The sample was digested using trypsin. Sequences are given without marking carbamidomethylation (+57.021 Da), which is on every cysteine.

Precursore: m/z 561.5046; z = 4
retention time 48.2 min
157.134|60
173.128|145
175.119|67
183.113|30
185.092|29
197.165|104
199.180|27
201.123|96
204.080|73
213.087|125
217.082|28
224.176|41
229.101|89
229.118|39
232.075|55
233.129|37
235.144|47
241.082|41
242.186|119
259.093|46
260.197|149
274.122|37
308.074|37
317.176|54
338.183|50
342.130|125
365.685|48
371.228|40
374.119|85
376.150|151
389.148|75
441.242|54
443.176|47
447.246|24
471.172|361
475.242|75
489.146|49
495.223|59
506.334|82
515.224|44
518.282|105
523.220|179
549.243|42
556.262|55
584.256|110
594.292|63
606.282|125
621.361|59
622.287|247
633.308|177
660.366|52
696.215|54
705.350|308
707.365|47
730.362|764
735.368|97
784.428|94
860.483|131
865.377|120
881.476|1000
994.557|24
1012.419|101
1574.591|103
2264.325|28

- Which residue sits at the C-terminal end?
  K, lysine.

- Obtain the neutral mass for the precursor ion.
  The expression (m/z − 1.00728) × 4 evaluates to 2241.989 Da.

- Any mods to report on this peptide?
  Yes, report oxidation on M8.

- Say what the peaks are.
  260.197  y2 +IK
518.282  y4 +EE
633.308  y5 +D
730.362  y6 +P
365.685  y6^2
201.123  b2 +SI
338.183  b3 +H
475.242  b4 +H
606.282  b5 +M
705.350  b6 +V
865.377  b7 +C
1012.419  b8 +M[+15.9949]
242.186  y2-18
371.228  y3-18
183.113  b2-18
229.118  b4-18^2
173.128  a2
447.246  a4
342.130  int PDE
374.119  int DEE
389.148  int CLD
471.172  int PDEE
584.256  int PDEEI

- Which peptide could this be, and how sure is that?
  SIHHMVCM[+15.9949]CLDIPDEEIK
How sure: 99%
Competing matches: none found